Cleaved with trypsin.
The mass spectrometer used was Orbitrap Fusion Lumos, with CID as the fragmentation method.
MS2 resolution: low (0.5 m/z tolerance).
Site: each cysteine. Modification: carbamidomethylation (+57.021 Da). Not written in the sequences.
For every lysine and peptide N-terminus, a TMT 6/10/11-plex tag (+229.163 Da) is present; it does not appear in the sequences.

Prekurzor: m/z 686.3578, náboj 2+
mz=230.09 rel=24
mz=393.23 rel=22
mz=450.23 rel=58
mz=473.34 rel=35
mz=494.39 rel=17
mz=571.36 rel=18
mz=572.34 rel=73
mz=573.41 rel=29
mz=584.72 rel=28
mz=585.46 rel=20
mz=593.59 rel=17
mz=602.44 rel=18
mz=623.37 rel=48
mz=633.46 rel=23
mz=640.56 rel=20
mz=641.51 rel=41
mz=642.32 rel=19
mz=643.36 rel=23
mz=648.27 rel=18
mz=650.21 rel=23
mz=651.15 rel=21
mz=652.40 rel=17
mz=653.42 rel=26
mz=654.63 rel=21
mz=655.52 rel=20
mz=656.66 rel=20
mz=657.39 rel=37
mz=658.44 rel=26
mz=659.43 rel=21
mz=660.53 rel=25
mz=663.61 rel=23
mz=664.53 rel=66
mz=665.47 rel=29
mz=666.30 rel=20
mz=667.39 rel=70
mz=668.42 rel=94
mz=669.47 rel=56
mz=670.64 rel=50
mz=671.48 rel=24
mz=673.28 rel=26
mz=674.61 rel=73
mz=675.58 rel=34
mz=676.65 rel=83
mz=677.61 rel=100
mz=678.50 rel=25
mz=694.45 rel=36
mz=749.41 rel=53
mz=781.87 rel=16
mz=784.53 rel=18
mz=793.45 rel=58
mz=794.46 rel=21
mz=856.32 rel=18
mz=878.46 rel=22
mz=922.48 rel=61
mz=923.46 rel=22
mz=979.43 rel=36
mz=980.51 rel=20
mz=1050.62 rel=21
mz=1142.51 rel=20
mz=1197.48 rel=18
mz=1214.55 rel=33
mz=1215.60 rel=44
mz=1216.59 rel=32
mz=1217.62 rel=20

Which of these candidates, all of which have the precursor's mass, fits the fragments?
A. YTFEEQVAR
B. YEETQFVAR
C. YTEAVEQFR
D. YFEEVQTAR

YTEAVEQFR, choice C.

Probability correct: 0.99
Fragment assignments:
450.23 y3
749.41 y6
878.46 y7
979.43 y8
393.23 b1
494.39 b2
623.37 b3
694.45 b4
793.45 b5
922.48 b6
1050.62 b7
1197.48 b8
677.61 p-H2O²⁺
794.46 b5 iso1
923.46 b6 iso1
980.51 y8 iso1